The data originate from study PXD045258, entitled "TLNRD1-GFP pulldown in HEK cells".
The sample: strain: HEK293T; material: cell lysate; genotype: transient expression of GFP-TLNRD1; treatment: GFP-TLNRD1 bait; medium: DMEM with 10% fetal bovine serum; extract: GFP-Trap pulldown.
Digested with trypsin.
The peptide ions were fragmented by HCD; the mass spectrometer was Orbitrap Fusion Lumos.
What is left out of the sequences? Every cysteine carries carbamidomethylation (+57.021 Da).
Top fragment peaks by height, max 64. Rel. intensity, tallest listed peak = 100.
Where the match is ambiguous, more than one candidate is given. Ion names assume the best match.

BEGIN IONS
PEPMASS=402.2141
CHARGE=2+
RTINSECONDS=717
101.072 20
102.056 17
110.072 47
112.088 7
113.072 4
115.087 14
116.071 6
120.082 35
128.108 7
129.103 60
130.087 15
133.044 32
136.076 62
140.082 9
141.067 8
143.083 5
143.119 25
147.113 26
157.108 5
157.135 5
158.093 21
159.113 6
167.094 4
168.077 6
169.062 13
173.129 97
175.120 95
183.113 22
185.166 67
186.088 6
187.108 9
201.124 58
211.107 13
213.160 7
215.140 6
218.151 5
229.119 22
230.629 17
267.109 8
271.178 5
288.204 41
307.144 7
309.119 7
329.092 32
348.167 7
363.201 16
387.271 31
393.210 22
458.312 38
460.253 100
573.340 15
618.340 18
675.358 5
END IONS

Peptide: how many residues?
Residues: 7.

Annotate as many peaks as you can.
ion	m/z
y1	175.120
y2	288.204
y4	458.312
imm(C(cam))	133.044
b3-NH3	329.092
y3	387.271
precursor-H2O++	393.210
a2	158.093
a1	101.072
y5	618.340
b2-NH3	169.062
imm(R-NH3)	112.088
b2	186.088
b2-H2O	168.077
y1-H2O	157.108
y2-NH3	271.178
y6	675.358

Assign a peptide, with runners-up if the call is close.
QGCAVLR
ID confidence: almost certain, 99%

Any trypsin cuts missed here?
There are none.

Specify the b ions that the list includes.
b2.

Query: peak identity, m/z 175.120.
m/z 175.120 is assigned as y1, that is, the last residue (R), charge 1+.